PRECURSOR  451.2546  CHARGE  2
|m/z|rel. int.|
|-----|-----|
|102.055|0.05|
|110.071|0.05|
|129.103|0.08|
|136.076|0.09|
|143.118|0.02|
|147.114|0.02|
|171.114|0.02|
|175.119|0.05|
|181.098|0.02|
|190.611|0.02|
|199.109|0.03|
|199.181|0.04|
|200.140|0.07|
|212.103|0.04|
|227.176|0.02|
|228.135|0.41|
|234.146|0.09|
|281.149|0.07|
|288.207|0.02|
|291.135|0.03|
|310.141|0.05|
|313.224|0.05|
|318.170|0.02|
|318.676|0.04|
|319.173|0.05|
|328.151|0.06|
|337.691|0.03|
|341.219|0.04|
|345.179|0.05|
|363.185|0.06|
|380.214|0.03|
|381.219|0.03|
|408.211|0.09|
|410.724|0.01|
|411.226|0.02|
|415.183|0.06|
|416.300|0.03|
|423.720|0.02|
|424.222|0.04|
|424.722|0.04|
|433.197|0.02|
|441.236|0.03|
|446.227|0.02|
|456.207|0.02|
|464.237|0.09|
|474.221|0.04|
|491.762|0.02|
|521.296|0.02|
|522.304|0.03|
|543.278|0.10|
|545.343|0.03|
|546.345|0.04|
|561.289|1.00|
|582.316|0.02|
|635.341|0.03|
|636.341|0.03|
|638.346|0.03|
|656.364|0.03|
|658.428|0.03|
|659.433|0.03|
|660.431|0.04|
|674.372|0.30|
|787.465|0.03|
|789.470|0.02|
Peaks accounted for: y1 +K at 147.114, y2 +S at 234.146, y3 +E at 363.185, y4 +T at 464.237, y5 +P at 561.289, y5(2+) at 281.149, y6 +L at 674.372, y6(2+) at 337.691, y7 +I at 787.465, b3 +GGI at 228.135, b4 +L at 341.219, y1-H2O at 129.103, y3-H2O at 345.179, y4-H2O at 446.227, y5-H2O at 543.278, y6-H2O at 656.364, a3 at 200.140, a4 at 313.224, GI-CO internal at 143.118, GI internal at 171.114, PT-H2O internal at 181.098, PT internal at 199.109, IL-CO internal at 199.181, IL internal at 227.176, PTE-H2O internal at 310.141, PTE internal at 328.151, PTES internal at 415.183, LPTE internal at 441.236, Imm-E at 102.055
Peptide candidates:
- GGILPTESK [very high]
Modifications: none
Calculated mass: 900.4916 Da
Precursor error: +3.3 ppm
Bond coverage: 7 of 8
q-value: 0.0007
From protein: O-phospho-L-seryl-tRNA:Cys-tRNA synthase (MMP1240, Q6LXV6)
Position in protein: 28-36
Precursor neutral mass: 900.495 Da
Further peaks fit a co-eluting peptide: RNHLNPNYELEKLR, charge 4, m/z 449.75; its peaks: y1 at 175.119, y2 at 288.207, b3 at 408.211, y3 at 416.300, b4 at 521.296, y4 at 545.343, b5 at 635.341, y5 at 658.428

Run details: The study's record names Nitratidesulfovibrio vulgaris str. Hildenborough and Methanococcus maripaludis S2. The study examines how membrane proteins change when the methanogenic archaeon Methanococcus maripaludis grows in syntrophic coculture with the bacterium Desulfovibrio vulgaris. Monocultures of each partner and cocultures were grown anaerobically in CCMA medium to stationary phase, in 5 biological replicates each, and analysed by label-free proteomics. Sample details: treatment: monoculture; material: whole cells; medium: CCMA medium, anaerobic, 37 °C; time: stationary phase. Proteins were digested with trypsin. Instrument used: Orbitrap Exploris 480. Fragmentation used: HCD.